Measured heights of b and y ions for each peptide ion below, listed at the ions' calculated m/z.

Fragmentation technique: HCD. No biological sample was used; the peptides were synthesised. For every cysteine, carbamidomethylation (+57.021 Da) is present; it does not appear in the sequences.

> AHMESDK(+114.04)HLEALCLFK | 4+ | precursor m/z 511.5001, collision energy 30
147.113 [340] y1
204.136 [30] y3(2+)
209.103 [799] b2
284.152 [170] y4(2+)
294.181 [450] y2
340.144 [210] b3
340.694 [80] y5(2+)
376.212 [20] y6(2+)
407.265 [400] y3
455.207 [70] b11(3+)
458.252 [20] y10(3+)
469.186 [110] b4
525.725 [70] b8(2+)
556.218 [30] b5
565.805 [100] y9(2+)
567.296 [999] y4
582.267 [60] b9(2+)
646.788 [190] b10(2+)
657.985 [60] y15(3+)
671.245 [160] b6
680.380 [200] y5
682.307 [360] b11(2+)
686.874 [50] y10(2+)
738.849 [130] b12(2+)
744.387 [50] y11(2+)
751.417 [240] y6
787.903 [90] y12(2+)
818.864 [60] b13(2+)
852.425 [30] y13(2+)
880.460 [130] y7
993.544 [60] y8

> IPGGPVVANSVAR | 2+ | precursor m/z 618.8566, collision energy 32
175.119 [30] y1
211.144 [50] b2
246.156 [30] y2
268.166 [20] b3
325.187 [40] b4
345.224 [10] y3
432.257 [40] y4
456.767 [100] y9(2+)
485.277 [40] y10(2+)
521.308 [10] b6
546.299 [80] y5
562.315 [999] y12(2+)
617.337 [350] y6
620.377 [20] b7
716.405 [280] y7
815.473 [60] y8
912.526 [200] y9
969.548 [140] y10
1026.569 [430] y11
1123.622 [110] y12

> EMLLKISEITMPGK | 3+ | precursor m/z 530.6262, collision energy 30
147.113 [120] y1
204.134 [70] y2
261.090 [70] b2
267.141 [30] y5(2+)
301.187 [999] y3
323.683 [30] y6(2+)
374.174 [20] b3
432.228 [210] y4
533.275 [430] y5
552.310 [220] y10(2+)
608.852 [110] y11(2+)
646.359 [170] y6
665.394 [190] y12(2+)
730.914 [40] y13(2+)
775.402 [60] y7
862.434 [150] y8
944.512 [20] b8
975.518 [110] y9
1103.613 [20] y10

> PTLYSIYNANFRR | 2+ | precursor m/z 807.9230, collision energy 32
175.119 [999] y1
199.108 [729] b2
312.192 [500] b3
475.255 [270] b4
562.287 [250] b5
570.799 [150] y9(2+)
592.331 [80] y4
652.331 [250] y10(2+)
663.369 [90] y5
675.371 [50] b6
708.873 [390] y11(2+)
759.397 [500] y12(2+)
777.411 [260] y6
940.475 [400] y7
1053.559 [130] y8
1140.591 [420] y9
1303.654 [210] y10
1440.727 [280] b12

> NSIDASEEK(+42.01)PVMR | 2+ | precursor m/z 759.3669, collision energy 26
175.119 [80] y1
202.082 [220] b2
306.159 [60] y2
315.166 [190] b3
430.193 [90] b4
501.230 [50] b5
502.281 [490] y4
544.774 [20] y9(2+)
658.829 [30] y11(2+)
672.386 [200] y5
717.305 [30] b7
801.429 [240] y6
930.471 [300] y7
1016.453 [20] b9
1017.503 [619] y8
1088.541 [320] y9
1203.567 [999] y10
1316.651 [120] y11

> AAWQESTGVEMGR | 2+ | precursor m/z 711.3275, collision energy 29
143.081 [20] b2
175.119 [110] y1
232.140 [130] y2
329.161 [150] b3
363.181 [190] y3
457.219 [30] b4
492.223 [250] y4
586.262 [40] b5
591.292 [80] y5
640.290 [80] y11(2+)
648.313 [400] y6
749.361 [260] y7
836.393 [849] y8
965.436 [999] y9
1093.494 [559] y10
1279.574 [70] y11

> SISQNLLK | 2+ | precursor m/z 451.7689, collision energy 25
147.113 [40] y1
201.123 [180] b2
260.197 [20] y2
351.711 [30] y6(2+)
408.253 [20] y7(2+)
487.324 [30] y4
615.382 [30] y5
702.414 [999] y6

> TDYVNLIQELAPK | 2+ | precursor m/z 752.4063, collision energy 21
147.113 [40] y1
217.082 [150] b2
244.166 [869] y2
315.203 [669] y3
380.145 [589] b3
428.287 [90] y4
479.214 [340] b4
513.303 [20] y9(2+)
557.329 [170] y5
562.837 [30] y10(2+)
593.257 [120] b5
644.369 [270] y11(2+)
685.388 [490] y6
706.341 [360] b6
798.472 [779] y7
819.425 [180] b7
911.556 [300] y8
947.483 [50] b8
1025.599 [999] y9
1076.526 [110] b9
1124.667 [310] y10
1189.610 [340] b10
1260.647 [380] b11
1287.731 [110] y11

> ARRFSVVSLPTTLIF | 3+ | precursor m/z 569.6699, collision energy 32
166.086 [180] y1
279.170 [120] y2
452.262 [20] b8(2+)
508.804 [300] b9(2+)
557.330 [20] b10(2+)
607.854 [130] b11(2+)
658.378 [989] b12(2+)
714.920 [999] b13(2+)
771.462 [140] b14(2+)
1016.600 [10] b9

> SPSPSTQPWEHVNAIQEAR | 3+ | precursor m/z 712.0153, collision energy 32
175.119 [100] y1
185.092 [999] b2
246.156 [280] y2
272.124 [320] b3
369.177 [30] b4
375.199 [50] y3
503.257 [150] y4
519.278 [170] y9(2+)
583.799 [20] y10(2+)
616.341 [160] y5
617.778 [60] b11(2+)
667.312 [50] b12(2+)
676.839 [70] y11(2+)
685.315 [70] b7
687.378 [140] y6
724.334 [20] b13(2+)
725.365 [959] y12(2+)
801.421 [709] y7
839.918 [140] y14(2+)
883.434 [240] y15(2+)
900.490 [340] y8
931.961 [619] y16(2+)
975.477 [300] y17(2+)
980.463 [20] b18(2+)
1037.549 [330] y9
1097.490 [30] b10
1166.591 [160] y10
1352.671 [70] y11
1449.723 [440] y12
1577.782 [20] y13

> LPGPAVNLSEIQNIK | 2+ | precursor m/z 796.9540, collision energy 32
147.113 [320] y1
211.144 [220] b2
260.197 [200] y2
268.166 [210] b3
365.218 [20] b4
374.240 [300] y3
436.255 [80] b5
502.298 [220] y4
535.324 [150] b6
615.382 [180] y5
649.367 [170] b7
663.375 [270] y12(2+)
691.886 [110] y13(2+)
740.412 [999] y14(2+)
744.425 [110] y6
762.451 [70] b8
831.457 [430] y7
849.483 [40] b9
944.541 [190] y8
978.525 [270] b10
1058.584 [480] y9
1091.609 [110] b11
1157.652 [170] y10
1219.668 [50] b12
1228.690 [60] y11
1325.742 [70] y12
1333.711 [60] b13
1382.764 [220] y13
1446.795 [10] b14
1479.817 [20] y14